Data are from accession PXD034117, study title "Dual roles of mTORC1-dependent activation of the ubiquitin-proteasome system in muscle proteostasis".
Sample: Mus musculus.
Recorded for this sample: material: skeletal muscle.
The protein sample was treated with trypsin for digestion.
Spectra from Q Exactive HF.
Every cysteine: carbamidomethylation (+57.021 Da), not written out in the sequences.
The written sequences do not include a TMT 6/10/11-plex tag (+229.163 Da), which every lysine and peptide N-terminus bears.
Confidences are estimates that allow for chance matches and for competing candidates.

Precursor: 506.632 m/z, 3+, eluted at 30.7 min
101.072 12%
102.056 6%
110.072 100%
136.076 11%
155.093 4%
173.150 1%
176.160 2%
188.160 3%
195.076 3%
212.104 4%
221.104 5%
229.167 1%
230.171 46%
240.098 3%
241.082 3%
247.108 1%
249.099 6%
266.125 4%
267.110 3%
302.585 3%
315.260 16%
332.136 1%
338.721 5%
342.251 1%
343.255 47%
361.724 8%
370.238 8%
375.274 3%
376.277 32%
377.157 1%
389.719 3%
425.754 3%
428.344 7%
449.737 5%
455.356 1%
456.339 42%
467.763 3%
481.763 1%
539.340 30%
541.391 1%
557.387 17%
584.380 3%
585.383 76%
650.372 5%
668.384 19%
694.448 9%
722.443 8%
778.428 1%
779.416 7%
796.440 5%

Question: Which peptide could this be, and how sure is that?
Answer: LIEHQEYK - very strong, 99%

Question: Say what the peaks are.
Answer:
376.277,y_1
539.340,y_2
668.384,y_3
796.440,y_4
343.255,b_1
456.339,b_2
585.383,b_3
722.443,b_4
361.724,b_4++
425.754,b_5++
650.372,y_3-H2O
778.428,y_4-H2O
779.416,y_4-NH3
389.719,y_4-H2O++
481.763,b_6-NH3++
315.260,a_1
428.344,a_2
557.387,a_3
694.448,a_4
249.099,int. EH-H2O
266.125,int. HQ
267.110,int. EH
101.072,Q immonium
102.056,E immonium
110.072,H immonium
136.076,Y immonium
230.171,cleaved tag

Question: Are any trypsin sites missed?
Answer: The peptide contains none.